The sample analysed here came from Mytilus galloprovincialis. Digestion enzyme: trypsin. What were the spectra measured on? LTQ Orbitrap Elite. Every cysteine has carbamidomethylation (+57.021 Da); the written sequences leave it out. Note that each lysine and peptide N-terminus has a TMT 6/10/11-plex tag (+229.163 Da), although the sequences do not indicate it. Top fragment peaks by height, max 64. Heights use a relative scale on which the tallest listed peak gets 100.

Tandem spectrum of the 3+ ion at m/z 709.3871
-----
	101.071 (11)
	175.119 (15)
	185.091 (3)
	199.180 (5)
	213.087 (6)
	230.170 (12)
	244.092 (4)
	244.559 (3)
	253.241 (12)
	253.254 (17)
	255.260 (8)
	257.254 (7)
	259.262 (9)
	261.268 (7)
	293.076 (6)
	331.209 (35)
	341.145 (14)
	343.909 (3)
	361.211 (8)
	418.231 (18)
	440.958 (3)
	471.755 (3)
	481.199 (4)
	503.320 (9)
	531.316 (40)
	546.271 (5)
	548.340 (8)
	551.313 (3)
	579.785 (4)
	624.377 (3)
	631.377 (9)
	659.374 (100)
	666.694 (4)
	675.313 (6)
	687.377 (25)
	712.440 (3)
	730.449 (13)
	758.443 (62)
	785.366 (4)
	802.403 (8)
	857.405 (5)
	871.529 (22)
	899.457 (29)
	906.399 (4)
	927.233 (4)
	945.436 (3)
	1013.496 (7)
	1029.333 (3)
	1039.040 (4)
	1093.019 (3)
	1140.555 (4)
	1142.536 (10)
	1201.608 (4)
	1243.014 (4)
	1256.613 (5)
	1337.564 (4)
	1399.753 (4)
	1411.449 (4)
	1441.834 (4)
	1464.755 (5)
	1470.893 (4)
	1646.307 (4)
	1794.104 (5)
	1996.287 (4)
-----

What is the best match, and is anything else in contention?
MGIQVLIENPDQLDGVR, confident

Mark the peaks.
y1 +R (175.119); y3 +GV (331.209); y6 +QLD (687.377); y7 +D (802.403); y8 +P (899.457); y9 +N (1013.496); y10 +E (1142.536); b1 +M (361.211); b2 +G (418.231); b3 +I (531.316); b4 +Q (659.374); b5 +V (758.443); b6 +L (871.529); a3 (503.320); a4 (631.377); a5 (730.449); internal PD-CO (185.091); internal PD (213.087); internal EN (244.092); internal ENP (341.145); Q immonium (101.071); tag ion (230.170)